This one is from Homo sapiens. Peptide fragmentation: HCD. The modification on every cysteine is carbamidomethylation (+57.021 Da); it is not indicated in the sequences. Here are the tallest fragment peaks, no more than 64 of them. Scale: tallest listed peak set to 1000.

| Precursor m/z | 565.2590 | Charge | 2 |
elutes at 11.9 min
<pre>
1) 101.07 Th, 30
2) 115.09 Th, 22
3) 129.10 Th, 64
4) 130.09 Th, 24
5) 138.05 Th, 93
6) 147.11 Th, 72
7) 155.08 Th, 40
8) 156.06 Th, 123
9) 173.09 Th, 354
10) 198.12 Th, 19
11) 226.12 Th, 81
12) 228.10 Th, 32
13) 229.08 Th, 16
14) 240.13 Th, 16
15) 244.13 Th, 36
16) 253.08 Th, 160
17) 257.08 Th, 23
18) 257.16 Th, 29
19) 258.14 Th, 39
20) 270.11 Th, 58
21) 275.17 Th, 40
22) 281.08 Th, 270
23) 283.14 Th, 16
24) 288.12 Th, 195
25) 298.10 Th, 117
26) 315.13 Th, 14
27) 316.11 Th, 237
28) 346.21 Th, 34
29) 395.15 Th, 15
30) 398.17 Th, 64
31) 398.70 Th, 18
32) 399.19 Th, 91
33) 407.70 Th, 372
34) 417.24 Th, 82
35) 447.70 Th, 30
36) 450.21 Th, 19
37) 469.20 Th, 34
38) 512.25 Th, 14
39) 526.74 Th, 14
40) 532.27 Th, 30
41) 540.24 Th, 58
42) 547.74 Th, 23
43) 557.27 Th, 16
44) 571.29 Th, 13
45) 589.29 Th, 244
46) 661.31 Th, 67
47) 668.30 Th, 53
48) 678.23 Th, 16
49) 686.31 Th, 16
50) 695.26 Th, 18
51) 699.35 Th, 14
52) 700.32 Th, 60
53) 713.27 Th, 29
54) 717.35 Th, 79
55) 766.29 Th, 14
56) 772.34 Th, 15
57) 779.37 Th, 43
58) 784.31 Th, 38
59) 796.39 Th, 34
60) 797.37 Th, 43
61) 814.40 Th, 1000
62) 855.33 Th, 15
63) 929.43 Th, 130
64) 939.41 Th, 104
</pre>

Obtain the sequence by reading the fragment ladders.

The precursor, m/z 565.2590 with charge state 2+, has neutral mass 1128.503 Da.

y series (read from the C-terminus; start 19.018, water plus a proton):
y1 147.11: +128.09 = K
y2 275.17: +128.06 = Q
y3 346.21: +71.04 = A
y4 417.24: +71.03 = A
y5 532.27: +115.03 = D
y6 589.29: +57.02 = G
y7 717.35: +128.06 = Q
y8 814.40: +97.05 = P
y9 929.43: +115.03 = D
Subtract the last y ion from the whole peptide (MH+): 200.08 = a gap (could be A + E, in either order)

b ladder, starting at 1.007 for a proton, read from the N-terminus:
b ion 316.11: +315.10 = a gap (could be E + W, in either order)
b ion 713.27: +397.16 = a gap (residues unknown)
b ion 784.31: +71.04 = A
Last b ion to whole peptide (MH+, less water): 327.19 = a gap (residues unknown)

The steps fix [200.08]DPQGDAAQK, where a mass stands for residues that they leave open.

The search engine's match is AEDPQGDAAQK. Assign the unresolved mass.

AE weighs 200.080, for the gap of 200.08.
The whole peptide comes to 1128.505 Da, against 1128.503 measured.

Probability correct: 0.99
Ions assigned: immonium Q at 101.07; y1-H2O at 129.10; y1-NH3 at 130.09; y1 at 147.11; a2 at 173.09; int. PQ-CO at 198.12; int. PQ at 226.12; y2-H2O at 257.16; y2-NH3 at 258.14; y2 at 275.17; int. PQG at 283.14; a3 at 288.12; b3-H2O at 298.10; int. GDAA at 315.13; b3 at 316.11; y3 at 346.21; b4-H2O at 395.15; int. DPQG at 398.17; y8-H2O 2+ at 398.70; y8-NH3 2+ at 399.19; y8 2+ at 407.70; y4 at 417.24; int. PQGDA at 469.20; y5 at 532.27; int. PQGDAA at 540.24; y6 at 589.29; b7-H2O at 695.26; y7-NH3 at 700.32; b7 at 713.27; y7 at 717.35; b8 at 784.31; y8-H2O at 796.39; y8-NH3 at 797.37; y8 at 814.40; y9 at 929.43